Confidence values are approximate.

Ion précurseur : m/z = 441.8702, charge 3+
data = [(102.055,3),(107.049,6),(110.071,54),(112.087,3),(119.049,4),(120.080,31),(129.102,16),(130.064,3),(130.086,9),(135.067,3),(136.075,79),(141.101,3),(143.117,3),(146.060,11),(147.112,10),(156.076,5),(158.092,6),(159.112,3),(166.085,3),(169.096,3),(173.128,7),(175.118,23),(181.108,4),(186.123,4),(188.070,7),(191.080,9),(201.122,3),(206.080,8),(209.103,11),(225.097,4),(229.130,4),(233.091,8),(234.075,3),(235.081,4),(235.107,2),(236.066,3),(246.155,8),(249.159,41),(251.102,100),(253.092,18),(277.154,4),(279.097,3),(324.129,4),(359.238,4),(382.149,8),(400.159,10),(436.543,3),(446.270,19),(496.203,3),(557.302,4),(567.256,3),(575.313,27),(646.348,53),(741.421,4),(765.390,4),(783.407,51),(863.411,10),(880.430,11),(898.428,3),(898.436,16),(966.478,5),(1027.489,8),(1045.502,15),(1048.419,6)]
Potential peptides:
1) DYFDHAESLAR: 99%
Mods: none; Formula: C58H82N16O20; Monoisotopic mass: 1322.5891 Da; Backbone bonds with an ion: 9 of 10; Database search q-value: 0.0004; Measured neutral mass: 1322.589 Da; Order not fixed by the main ion series: D1-Y2
Ion assignments:
102.055 imm. E
110.071 imm. H
112.087 imm. R-17
120.080 imm. F
136.075 imm. Y
158.092 y1-17
173.128 internal SL-28
175.118 y1
181.108 internal HA-28
201.122 internal SL
209.103 internal HA
225.097 internal DH-28
229.130 y2-17
246.155 y2
251.102 a2
253.092 internal DH
279.097 b2
324.129 internal DHA
359.238 y3
400.159 internal FDH
446.270 y4
557.302 y5-18
575.313 y5
646.348 y6
765.390 y7-18
783.407 y7
880.430 y8-18
898.436 y8
1027.489 y9-18
1045.502 y9

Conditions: Proteins were cut into peptides with trypsin. Data acquired on Q Exactive. Fragments with a clear isotope pattern were recalculated as singly charged ions.